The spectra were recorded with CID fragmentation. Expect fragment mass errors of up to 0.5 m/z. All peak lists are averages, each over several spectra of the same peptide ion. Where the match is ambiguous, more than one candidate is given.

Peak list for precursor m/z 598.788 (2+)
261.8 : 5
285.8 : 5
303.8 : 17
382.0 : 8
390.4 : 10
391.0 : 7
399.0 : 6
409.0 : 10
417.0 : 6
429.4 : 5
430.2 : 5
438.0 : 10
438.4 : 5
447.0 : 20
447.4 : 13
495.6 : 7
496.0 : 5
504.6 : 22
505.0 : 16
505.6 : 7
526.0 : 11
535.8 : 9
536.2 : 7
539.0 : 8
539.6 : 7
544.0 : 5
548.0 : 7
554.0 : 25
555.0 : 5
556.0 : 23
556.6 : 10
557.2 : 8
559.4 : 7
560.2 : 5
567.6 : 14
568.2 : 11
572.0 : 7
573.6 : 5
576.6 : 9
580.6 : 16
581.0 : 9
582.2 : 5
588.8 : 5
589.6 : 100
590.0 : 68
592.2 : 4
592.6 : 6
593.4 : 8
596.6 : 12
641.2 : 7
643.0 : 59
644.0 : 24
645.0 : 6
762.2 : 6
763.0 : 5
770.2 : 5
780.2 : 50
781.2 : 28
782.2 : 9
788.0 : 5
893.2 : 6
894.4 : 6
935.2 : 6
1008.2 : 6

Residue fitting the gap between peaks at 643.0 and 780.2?
The step is 137.2; histidine (H) has residue mass 137.1 and matches it.

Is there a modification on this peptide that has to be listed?
The answer is no.

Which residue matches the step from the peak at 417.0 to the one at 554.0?
A residue mass of 137.1, that of histidine (H), matches the observed gap of 137.0.

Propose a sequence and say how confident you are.
TSDLHSFFSR
Chance of being right: 99%

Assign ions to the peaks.
589.6: prec-H2O++, 643.0: y5, 780.2: y6, 781.2: y6 M+1, 554.0: b5, 644.0: y5 M+1, 556.0: y4, 504.6: y8++, 447.0: y7++, 303.8: b3, 526.0: a5, 409.0: y3, 390.4: y6++, 539.0: y4-NH3 or y9-H2O++, 641.2: b6, 893.2: y7, 762.2: y6-H2O, 1008.2: y8, 935.2: b8, 399.0: b4-H2O, 417.0: b4, 555.0: b5 M+1, 285.8: b3-H2O, 770.2: b7-H2O, 261.8: y2, 788.0: b7

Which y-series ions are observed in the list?
y2, y3, y4, y5, y6, y7 and y8.

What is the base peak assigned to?
What appears at m/z 589.6 is prec-H2O++, namely the whole peptide after loss of water.